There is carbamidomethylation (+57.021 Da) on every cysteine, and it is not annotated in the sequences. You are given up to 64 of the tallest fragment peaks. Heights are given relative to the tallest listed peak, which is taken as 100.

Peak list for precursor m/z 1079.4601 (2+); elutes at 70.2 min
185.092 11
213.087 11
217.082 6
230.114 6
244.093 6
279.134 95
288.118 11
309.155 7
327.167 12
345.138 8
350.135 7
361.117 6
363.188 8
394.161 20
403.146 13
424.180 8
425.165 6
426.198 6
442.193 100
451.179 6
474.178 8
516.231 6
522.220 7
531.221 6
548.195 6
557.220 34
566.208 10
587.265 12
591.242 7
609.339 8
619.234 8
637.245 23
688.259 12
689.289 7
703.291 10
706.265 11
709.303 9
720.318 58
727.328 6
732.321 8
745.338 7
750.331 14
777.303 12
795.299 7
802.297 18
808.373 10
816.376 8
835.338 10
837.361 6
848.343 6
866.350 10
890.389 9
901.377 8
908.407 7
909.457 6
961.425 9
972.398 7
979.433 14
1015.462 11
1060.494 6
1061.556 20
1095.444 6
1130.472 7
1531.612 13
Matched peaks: y2 = 279.134, y3 = 394.161, y4 = 522.220, y6 = 720.318, y7 = 835.338, b3 = 350.135, b4 = 451.179, b5 = 566.208, b6 = 637.245, b7 = 750.331, b8 = 837.361, b9 = 908.407, b10 = 979.433, y6-NH3 = 703.291, b5-H2O = 548.195, b6-H2O = 619.234, b7-H2O = 732.321, b9-H2O = 890.389, b10-H2O = 961.425, b11-H2O = 1060.494, int. SAA = 230.114, int. ADT = 288.118, int. PTQ-H2O = 309.155, int. PTQ = 327.167, int. TQD = 345.138, int. NMD = 361.117, int. ADTD = 403.146, int. DPTQ = 442.193
Putative peptide: YADTDAISAAVNMDPTQDPY (0.99)
Modified residues: none
Molecular formula: C92H136N22O36S
Bond coverage: 13 of 19
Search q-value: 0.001
From protein: Outer membrane protein (PBR_0332, D8DXY3)
Protein positions: 373-392
Species: Segatella baroniae
Measured neutral mass: 2156.906 Da
Specificity: one end was not made by the enzyme
Order not fixed by the main ion series: Y1-D3, V11-M13, P15-T16, P19-Y20

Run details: organism=Segatella baroniae B14. Peptides were generated by digestion with trypsin. Run on Q Exactive HF, fragmented with HCD.